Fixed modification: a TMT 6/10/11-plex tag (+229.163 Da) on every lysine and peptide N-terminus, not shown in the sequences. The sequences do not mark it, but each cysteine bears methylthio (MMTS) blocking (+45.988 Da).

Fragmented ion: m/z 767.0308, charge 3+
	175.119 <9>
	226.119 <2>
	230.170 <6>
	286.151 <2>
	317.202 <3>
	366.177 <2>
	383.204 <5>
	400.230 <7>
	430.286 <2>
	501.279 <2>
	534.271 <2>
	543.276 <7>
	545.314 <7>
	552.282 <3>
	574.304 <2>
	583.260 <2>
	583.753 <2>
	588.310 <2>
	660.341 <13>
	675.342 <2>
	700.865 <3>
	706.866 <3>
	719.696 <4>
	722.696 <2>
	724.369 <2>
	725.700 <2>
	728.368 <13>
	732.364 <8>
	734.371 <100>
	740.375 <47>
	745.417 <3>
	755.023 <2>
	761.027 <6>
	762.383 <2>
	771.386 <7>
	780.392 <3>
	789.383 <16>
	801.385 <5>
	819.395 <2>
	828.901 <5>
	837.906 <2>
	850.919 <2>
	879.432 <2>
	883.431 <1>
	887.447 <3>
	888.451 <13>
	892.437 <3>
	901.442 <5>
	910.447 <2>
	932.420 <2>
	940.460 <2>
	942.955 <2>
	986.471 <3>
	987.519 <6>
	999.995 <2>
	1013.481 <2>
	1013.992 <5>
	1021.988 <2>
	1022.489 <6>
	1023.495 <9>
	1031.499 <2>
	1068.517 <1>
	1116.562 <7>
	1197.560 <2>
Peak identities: 175.119 -> y1, 400.230 -> y3, 501.279 -> y4, 588.310 -> y5, 675.342 -> y6, 732.364 -> y7, 317.202 -> b1, 430.286 -> b2, 545.314 -> b3, 660.341 -> b4, 789.383 -> b5, 888.451 -> b6, 987.519 -> b7, 1116.562 -> b8, 700.865 -> b10^2, 286.151 -> y2-NH3, 383.204 -> y3-NH3, 801.385 -> y8-H3PO4, 543.276 -> y10-H3PO4^2, 583.260 -> y10-H2O^2, 583.753 -> y10-NH3^2, 706.866 -> y13-H3PO4^2, 828.901 -> y15-H3PO4^2, 942.955 -> y17-H3PO4^2, 850.919 -> b14-H3PO4^2, 901.442 -> b15-H3PO4^2, 1013.992 -> b17-H3PO4^2, 734.371 -> precursor-H3PO4^3, 761.027 -> precursor-H2O^3, 226.119 -> int PQ, 230.170 -> tag ion
Top candidate: SIDDEVVEQRS(+79.97)GSSTPQR
Est. probability: 98%
Runners-up: none found
Mods: phosphorylation on S11 | Molecular formula: C87[13C]4H153N27[15N]O39P | Precursor error: +0.6 ppm | Explained intensity: 64% | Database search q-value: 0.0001 | Protein: 5'-AMP-activated protein kinase catalytic subunit alpha-2 (Prkaa2, Q8BRK8) | Position in protein: 471-488 | Species: Mus musculus | Observed mass: 2298.071 Da

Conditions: Sample species: Mus musculus. Experimental condition: strain: C57BL/6J; material: quadriceps muscle; extract: TiO2 phosphopeptide enrichment (acetyl-lysine flow-through); sex: male; mixed groups: young, aged, aged + Corylin, pooled reference. Proteolysis was carried out with trypsin. Instrument = Orbitrap Fusion Lumos.